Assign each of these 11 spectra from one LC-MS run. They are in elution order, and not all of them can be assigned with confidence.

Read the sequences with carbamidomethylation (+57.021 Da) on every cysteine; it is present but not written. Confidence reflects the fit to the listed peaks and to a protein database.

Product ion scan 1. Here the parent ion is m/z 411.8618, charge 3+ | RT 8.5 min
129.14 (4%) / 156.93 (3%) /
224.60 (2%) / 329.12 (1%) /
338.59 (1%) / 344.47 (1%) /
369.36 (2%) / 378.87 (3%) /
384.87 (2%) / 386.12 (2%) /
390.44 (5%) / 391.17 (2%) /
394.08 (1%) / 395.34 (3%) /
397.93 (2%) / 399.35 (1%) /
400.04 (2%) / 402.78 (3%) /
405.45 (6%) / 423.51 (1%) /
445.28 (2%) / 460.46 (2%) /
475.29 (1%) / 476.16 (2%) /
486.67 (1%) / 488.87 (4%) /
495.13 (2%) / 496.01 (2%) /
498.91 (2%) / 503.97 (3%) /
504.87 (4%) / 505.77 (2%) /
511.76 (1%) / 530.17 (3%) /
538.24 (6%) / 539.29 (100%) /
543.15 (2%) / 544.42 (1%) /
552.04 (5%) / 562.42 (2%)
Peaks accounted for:
503.97,y9++
539.29,y10++
Interpretation: GVASHGM[Oxidation]ICSAK, fairly confident

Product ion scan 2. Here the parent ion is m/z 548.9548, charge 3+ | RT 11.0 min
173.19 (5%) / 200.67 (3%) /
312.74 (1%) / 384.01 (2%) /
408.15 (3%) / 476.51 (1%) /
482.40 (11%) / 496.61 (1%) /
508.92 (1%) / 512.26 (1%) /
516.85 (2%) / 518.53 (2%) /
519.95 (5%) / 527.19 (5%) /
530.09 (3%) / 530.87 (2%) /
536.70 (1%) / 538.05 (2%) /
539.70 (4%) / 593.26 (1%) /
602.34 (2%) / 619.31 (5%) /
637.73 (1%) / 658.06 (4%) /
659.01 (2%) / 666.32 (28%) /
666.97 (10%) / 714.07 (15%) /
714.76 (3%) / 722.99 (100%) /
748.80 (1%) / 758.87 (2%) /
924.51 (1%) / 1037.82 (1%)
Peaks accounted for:
408.15,y3
666.32,y11++
722.99,y12++
482.40,y12+++
519.95,y13+++
527.19,b5
619.31,b11++
173.19,a2
714.07,y12-H2O++ or y12-NH3++
Interpretation: SLIGRPQNQKDTCK, fairly confident

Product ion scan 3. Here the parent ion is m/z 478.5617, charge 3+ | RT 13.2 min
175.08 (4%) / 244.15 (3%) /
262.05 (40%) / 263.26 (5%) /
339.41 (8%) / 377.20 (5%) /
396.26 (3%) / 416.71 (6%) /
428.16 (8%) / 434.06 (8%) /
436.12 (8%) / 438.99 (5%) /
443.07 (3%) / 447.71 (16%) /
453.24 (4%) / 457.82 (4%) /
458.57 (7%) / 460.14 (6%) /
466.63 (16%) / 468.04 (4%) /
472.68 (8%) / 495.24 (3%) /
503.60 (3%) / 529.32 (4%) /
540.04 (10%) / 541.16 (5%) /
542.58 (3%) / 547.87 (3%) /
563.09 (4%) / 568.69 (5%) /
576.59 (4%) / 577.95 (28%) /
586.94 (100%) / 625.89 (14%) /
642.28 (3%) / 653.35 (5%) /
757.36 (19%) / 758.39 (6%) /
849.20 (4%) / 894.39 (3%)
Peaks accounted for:
175.08,y1
262.05,y2
377.20,y3
540.04,y4
339.41,y5++
503.60,y8++
428.16,b4
642.28,b6
757.36,b7
894.39,b8
529.32,b9++
586.94,b10++
244.15,y2-H2O
577.95,b10-H2O++
472.68,parent-H2O+++
758.39,b7 13C
Interpretation: VRGDLTDHYDSR, confident

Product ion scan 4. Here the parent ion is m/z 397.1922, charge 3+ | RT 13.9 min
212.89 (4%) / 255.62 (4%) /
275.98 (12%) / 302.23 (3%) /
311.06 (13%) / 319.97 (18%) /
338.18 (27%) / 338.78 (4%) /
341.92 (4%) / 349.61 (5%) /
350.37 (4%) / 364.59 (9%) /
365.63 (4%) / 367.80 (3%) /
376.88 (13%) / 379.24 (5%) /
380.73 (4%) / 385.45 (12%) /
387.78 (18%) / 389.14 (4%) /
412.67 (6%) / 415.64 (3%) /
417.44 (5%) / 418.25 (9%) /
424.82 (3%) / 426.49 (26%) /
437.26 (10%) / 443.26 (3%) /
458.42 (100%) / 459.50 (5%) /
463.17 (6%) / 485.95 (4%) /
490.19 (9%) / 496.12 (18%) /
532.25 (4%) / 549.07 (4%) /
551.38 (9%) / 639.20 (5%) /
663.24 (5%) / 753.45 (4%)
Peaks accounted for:
338.18,y2
437.26,y3
551.38,y4
255.62,b5++
639.20,b6
753.45,b7
311.06,b6-H2O++
Interpretation: GHDVTENVYR, fairly confident

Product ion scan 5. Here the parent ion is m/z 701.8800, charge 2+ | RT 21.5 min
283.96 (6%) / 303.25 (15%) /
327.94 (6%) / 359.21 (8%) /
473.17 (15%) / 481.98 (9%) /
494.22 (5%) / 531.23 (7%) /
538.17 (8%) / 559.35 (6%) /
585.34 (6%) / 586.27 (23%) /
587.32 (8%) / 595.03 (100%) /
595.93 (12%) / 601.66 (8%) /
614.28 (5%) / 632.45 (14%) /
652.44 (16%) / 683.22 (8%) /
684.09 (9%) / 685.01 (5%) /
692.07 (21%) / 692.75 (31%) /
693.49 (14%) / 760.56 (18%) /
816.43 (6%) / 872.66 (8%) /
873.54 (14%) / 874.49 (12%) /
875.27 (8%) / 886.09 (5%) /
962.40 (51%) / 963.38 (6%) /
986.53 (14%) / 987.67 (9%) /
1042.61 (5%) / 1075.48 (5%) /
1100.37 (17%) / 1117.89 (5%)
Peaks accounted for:
303.25,y2
531.23,y4
632.45,y5
760.56,y6
962.40,y8
481.98,y8++
1075.48,y9
595.03,y10++
652.44,y11++
872.66,b8
614.28,y5-H2O
692.75,parent-H2O++
963.38,y8 13C
Interpretation: VDLISDKTVEQR, confident

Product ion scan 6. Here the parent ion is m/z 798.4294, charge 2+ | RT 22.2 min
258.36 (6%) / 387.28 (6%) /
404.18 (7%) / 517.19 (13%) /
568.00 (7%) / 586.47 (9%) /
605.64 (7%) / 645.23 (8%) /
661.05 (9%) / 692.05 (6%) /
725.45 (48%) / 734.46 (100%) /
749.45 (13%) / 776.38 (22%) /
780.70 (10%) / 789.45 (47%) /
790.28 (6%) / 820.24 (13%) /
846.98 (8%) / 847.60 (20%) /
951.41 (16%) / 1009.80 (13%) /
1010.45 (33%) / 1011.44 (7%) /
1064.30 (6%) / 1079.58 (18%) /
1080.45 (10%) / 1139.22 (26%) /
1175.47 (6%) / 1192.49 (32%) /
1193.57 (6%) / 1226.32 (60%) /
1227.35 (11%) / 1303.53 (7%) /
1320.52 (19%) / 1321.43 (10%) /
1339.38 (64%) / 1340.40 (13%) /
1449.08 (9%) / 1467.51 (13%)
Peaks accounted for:
404.18,y3
517.19,y4
645.23,y5
776.38,y6
847.60,y7
1010.45,y8
1139.22,y9
1226.32,y10
1339.38,y11
1467.51,y12
734.46,y12++
586.47,b5
749.45,b6
820.24,b7
951.41,b8
1079.58,b9
1192.49,b10
1320.52,b11
568.00,b5-H2O
1175.47,b10-NH3
1303.53,b11-NH3
661.05,b11++ or y11-H2O++
725.45,b12++ or y12-H2O++
789.45,parent-H2O++
1011.44,y8 13C
1080.45,b9 13C
1193.57,b10 13C
1227.35,y10 13C
1321.43,b11 13C
1340.40,y11 13C
Interpretation: KKLSEYAMQLQEK, confident

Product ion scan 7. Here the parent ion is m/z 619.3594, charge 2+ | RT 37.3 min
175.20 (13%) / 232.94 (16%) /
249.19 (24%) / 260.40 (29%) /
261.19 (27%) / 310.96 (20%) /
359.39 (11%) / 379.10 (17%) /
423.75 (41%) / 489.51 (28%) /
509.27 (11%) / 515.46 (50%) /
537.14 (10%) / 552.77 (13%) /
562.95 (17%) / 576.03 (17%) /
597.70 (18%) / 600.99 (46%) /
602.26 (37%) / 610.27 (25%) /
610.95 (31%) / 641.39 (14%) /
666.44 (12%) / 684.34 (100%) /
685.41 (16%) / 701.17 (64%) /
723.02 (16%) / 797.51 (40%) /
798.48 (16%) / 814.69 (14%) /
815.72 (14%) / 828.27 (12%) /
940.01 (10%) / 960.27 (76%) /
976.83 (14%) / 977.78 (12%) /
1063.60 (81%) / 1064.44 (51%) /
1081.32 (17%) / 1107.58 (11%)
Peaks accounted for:
175.20,y1
515.46,y4
701.17,y6
489.51,y8++
562.95,y9++
537.14,b4
1063.60,b9
1107.58,y9-NH3
232.94,a2
509.27,a4
610.27,parent-H2O++
1064.44,b9 13C
Interpretation: LFYLGEALRR, confident

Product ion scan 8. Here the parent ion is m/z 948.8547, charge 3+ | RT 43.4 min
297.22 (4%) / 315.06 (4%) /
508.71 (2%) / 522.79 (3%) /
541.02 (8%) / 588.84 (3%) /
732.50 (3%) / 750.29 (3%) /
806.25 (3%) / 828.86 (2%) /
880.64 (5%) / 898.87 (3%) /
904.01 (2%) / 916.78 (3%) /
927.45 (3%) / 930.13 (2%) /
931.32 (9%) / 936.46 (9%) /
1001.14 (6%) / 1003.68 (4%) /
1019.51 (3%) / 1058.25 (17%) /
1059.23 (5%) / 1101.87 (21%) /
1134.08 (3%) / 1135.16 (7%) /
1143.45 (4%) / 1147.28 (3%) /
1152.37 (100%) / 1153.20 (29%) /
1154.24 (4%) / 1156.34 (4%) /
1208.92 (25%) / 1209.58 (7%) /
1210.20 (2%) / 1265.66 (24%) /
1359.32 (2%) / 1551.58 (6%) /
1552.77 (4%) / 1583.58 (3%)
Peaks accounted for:
1551.58,y14
904.01,y17++
1058.25,y20++
1101.87,y21++
1152.37,y22++
1208.92,y23++
1265.66,y24++
315.06,b3
541.02,b5
828.86,b16++
1143.45,y22-H2O++
1552.77,y14 13C
Interpretation: EGQIITSPIVGVVYLSPTPDAKPYATK, fairly confident

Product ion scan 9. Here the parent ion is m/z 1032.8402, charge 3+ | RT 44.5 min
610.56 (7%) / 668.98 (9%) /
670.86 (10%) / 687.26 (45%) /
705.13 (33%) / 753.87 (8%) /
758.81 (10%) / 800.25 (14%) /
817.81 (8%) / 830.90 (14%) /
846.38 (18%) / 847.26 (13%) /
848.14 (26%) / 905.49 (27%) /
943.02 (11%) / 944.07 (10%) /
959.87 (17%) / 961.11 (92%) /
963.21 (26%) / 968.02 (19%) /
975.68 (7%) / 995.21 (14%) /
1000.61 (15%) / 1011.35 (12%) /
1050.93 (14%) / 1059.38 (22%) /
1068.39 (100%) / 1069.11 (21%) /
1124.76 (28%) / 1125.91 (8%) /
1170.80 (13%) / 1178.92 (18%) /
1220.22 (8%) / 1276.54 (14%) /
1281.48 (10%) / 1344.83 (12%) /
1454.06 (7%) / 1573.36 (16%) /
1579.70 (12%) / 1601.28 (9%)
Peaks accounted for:
705.13,y7
905.49,y9
1220.22,y12
610.56,y12++
753.87,y15++
817.81,y16++
963.21,y18++
1068.39,y20++
1124.76,y21++
1276.54,y24++
848.14,b8
961.11,b9
846.38,b15++
687.26,y7-H2O
800.25,y8-H2O
1059.38,y20-H2O++
1281.48,b24++ or b12-H2O
Interpretation: SNLVMM[Oxidation]GVLPLQYQTGQDAESLGLDGSEK, leaning; or SNLVM[Oxidation]MGVLPLQYQTGQDAESLGLDGSEK, doubtful

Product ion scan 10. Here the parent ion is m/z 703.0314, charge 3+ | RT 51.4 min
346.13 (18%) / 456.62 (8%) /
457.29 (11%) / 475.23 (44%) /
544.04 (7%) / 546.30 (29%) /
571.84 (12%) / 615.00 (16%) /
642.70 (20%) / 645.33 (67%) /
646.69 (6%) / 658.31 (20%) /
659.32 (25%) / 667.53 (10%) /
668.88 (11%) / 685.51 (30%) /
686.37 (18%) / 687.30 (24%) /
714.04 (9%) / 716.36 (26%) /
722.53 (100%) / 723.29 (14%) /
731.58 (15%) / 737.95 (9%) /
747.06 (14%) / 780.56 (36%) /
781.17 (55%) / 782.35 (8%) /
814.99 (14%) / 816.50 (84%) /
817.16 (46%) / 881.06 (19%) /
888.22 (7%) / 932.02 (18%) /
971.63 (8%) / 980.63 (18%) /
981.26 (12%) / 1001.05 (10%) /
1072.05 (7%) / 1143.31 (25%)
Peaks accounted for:
346.13,y3
475.23,y4
546.30,y5
645.33,y6
716.36,y7
646.69,y13++
747.06,y15++
932.02,y19++
544.04,b5
1143.31,b12
781.17,b16++
816.50,b17++
981.26,b20++
737.95,y15-H2O++
888.22,y18-NH3++
687.30,b14-H2O++
Interpretation: MLADLAVTDAAAFTAVAEQAK, confident

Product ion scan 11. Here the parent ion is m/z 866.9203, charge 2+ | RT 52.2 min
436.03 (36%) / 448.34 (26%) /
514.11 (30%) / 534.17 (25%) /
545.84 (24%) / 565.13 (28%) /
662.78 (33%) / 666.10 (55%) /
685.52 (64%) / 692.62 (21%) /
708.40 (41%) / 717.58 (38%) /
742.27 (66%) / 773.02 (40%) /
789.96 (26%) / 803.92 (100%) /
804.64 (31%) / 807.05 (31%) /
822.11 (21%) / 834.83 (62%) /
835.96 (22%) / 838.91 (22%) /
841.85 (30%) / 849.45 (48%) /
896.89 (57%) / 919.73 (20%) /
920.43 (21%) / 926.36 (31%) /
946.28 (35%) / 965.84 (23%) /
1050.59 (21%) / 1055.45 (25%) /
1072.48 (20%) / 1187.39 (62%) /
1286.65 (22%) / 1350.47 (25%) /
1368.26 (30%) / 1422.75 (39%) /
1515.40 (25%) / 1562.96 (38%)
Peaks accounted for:
436.03,y4
565.13,y5
666.10,y6
926.36,y8
1187.39,y10
1286.65,y11
717.58,y12++
545.84,b5
807.05,b7
920.43,b8
1368.26,b12
1515.40,b13
789.96,b7-NH3
1350.47,b12-H2O
Interpretation: GLEM[Oxidation]VM[Oxidation]NLFTEAFAK, confident

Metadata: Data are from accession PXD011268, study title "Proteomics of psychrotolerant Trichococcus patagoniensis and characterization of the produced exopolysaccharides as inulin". The material is from Trichococcus patagoniensis. Sample details: strain: DSM 18806T; material: cells; treatment: growth at 30 °C; extract: French press lysate, in-gel tryptic digest; fraction: gel slice d. Protein digestion was performed with trypsin. The fragmentation method was CID, and the measurements were made on LTQ Orbitrap. Low-resolution MS/MS; allow 0.5 m/z on fragment masses.